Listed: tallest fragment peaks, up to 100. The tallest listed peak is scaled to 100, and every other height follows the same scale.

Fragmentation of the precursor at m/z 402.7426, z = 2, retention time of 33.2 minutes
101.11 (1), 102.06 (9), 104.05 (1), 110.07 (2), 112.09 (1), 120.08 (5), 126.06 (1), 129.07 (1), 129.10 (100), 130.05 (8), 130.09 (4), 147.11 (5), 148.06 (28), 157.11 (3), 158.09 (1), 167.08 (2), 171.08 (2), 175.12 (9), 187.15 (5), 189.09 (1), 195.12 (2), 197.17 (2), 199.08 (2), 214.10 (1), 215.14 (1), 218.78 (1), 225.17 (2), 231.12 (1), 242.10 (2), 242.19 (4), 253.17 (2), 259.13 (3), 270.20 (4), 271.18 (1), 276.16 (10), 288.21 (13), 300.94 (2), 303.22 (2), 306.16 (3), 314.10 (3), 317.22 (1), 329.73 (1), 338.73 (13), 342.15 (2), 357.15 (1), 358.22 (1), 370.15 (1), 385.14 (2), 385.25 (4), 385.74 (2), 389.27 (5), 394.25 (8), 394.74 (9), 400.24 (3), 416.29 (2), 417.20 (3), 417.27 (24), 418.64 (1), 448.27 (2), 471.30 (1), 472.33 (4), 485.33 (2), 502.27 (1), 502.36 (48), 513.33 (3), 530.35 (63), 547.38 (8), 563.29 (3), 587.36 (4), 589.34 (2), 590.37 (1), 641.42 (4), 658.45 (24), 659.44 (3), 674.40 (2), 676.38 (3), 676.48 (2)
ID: KLDMGIK (prob. 85%)
Modified residues: none | Intensity explained: 24% | Bonds covered: 5 of 6 | Protein match: Hydrolase (BTBSAS_300013, A0A1D2KFI1) | Taxon: Brochothrix thermosphacta | Order taken from the database: G5-I6
Fragment ions: 101.11 (a1); 104.05 (M immonium); 129.10 (y1-H2O); 130.09 (y1-NH3); 147.11 (y1); 242.19 (b2); 317.22 (y3); 448.27 (y4); 563.29 (y5); 676.38 (y6)

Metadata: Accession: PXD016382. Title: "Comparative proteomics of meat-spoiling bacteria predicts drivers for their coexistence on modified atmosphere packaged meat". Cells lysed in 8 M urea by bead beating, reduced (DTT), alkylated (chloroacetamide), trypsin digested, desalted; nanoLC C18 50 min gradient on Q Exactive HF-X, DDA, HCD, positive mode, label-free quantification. Sample conditions: material: bacterial cells; medium: meat simulation medium; time: exponential growth phase. Protease: trypsin. Acquisition: HCD on Q Exactive HF-X.